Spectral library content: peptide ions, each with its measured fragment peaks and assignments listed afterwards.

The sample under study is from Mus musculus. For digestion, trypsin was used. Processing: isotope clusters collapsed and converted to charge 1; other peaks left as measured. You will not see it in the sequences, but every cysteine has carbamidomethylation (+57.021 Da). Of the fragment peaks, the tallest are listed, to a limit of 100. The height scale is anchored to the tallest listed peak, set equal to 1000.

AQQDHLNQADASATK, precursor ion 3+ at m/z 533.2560
101.071;89 <imm(Q)>
101.107;30 <imm(K)>
110.072;232 <imm(H)>
120.081;548
124.039;41
129.065;36
129.102;745 <y1-18>
130.086;120 <y1-17>
136.076;100
147.113;216 <y1>
155.080;43
159.077;34
160.041;42
166.050;38
175.119;88
178.053;144
183.077;155 <b2-17>
183.112;41
187.070;26
187.947;38
199.071;35
200.103;159 <b2>
200.137;74
205.957;82
210.026;105
218.149;28
219.149;749
220.405;31
220.925;44
226.118;42
228.134;28
230.149;31 <y2-18>
244.129;37
247.144;240
248.157;87 <y2>
257.197;131
258.179;99
263.941;47
265.962;82
277.152;50
302.758;33
307.140;49
319.197;37 <y3>
337.412;56
356.306;30
381.146;50
397.866;34
399.891;150
405.245;41
406.224;69 <y4>
412.206;65
412.880;51
414.731;28
415.233;37
456.249;27
474.875;52
477.269;100 <y5>
487.227;60
492.182;27
505.242;399
578.292;35 <y11^2>
584.820;68
592.296;149 <y6>
593.287;48
601.329;28
611.317;54
615.319;37
619.300;29
633.340;192
634.331;79
663.334;204 <y7>
673.291;64
674.822;158
693.328;30 <b6>
719.306;42
724.397;40
734.370;34
748.371;117
749.352;52
750.344;78
755.336;63 <y14-17^2>
774.357;44 <y8-17>
791.370;40
801.373;92
807.365;34 <b7>
819.402;1000
821.381;63
837.475;73
905.402;66
906.430;29
918.442;90
918.472;136
1018.500;33 <y10>
1047.586;116
1065.528;809
1089.348;53
1363.602;56
1380.613;270
1398.642;63 <y13>
1492.645;65
How sure: 0.99